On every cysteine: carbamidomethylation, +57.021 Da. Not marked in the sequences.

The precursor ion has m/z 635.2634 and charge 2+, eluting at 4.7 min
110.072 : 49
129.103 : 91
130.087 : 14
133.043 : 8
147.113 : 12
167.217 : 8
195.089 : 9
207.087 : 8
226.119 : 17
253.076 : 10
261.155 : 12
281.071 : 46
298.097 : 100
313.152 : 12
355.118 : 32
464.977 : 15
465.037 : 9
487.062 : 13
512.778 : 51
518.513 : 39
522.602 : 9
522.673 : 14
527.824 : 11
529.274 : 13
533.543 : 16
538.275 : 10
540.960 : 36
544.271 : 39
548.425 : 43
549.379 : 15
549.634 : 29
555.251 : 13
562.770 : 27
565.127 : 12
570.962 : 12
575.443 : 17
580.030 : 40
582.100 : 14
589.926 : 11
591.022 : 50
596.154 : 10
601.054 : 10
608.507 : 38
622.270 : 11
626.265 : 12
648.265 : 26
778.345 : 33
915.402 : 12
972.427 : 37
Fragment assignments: 110.072 is immonium H; 129.103 is y1-18; 130.087 is y1-17; 133.043 is a1; 147.113 is y1; 261.155 is y2; 298.097 is b2; 355.118 is b3; 555.251 is y10(2+); 622.270 is y5; 626.265 is precursor-18(2+); 648.265 is b6; 778.345 is y7; 915.402 is y8; 972.427 is y9
Putative IDs:
#1 CHGHGVCNSNK (99%)
Molecular formula: C48H76N20O17S2
Calculated monoisotopic mass: 1268.5139 Da
Matched intensity: 39%
Bond coverage: 7 of 10
Source protein: Disintegrin and metalloproteinase domain-containing protein 9 (Adam9, Q61072)
Residues: 650-660
Precursor neutral mass: 1268.512 Da
Residues the ladder does not order: G5-V6, C7-S9

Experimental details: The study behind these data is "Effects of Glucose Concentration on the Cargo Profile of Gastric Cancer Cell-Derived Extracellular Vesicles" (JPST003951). Sampled organism(s): Mus musculus. Conditions of this sample: strain: GAN-KP gastric cancer cells; material: extracellular vesicles from conditioned medium. Protein digestion was performed with trypsin. Data were collected on Q Exactive.